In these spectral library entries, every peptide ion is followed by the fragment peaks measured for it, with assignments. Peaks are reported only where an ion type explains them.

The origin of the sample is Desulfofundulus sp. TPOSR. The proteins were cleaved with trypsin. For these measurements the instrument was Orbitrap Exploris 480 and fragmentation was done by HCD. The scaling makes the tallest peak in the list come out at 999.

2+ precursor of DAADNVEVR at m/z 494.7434
159.077	912	a2
175.120	253	y1
187.072	999	b2
258.111	93	b3
274.189	253	y2
301.117	46	internal-ADN
403.230	359	y3
502.301	267	y4
616.341	509	y5
714.340	62	y6-NH3
731.372	740	y6
802.409	998	y7
Conf.: very high, 99%